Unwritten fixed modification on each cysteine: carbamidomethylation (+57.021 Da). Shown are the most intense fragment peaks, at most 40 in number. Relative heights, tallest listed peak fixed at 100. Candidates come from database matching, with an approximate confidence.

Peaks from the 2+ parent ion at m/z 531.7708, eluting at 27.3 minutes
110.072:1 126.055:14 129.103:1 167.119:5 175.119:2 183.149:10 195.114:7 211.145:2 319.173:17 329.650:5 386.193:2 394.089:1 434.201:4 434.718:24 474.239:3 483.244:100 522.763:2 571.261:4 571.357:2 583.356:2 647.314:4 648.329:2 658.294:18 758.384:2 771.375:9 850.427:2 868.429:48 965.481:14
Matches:
1) PPPISHDGSR | near certain
Error: +1.5 ppm; Protein match: Synaptotagmin-17 (SYT17, Q9BSW7); Protein's organism: Homo sapiens; Neutral mass: 1061.527 Da; Residues the ladder does not order: G8-S9
Peak identities:
* 175.12 = y(1)
* 319.17 = y(3)
* 434.20 = y(4)
* 571.26 = y(5)
* 658.29 = y(6)
* 329.65 = y(6)++
* 771.38 = y(7)
* 386.19 = y(7)++
* 868.43 = y(8)
* 434.72 = y(8)++
* 965.48 = y(9)
* 483.24 = y(9)++
* 195.11 = b(2)
* 850.43 = y(8)-H2O
* 474.24 = y(9)-H2O++
* 167.12 = a(2)
* 522.76 = precursor-H2O++
* 183.15 = int. PI-CO
* 211.15 = int. PI
* 647.31 = int. PPISHD
* 110.07 = H immonium

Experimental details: The sample material stems from Homo sapiens. Note that fragmentation was by HCD.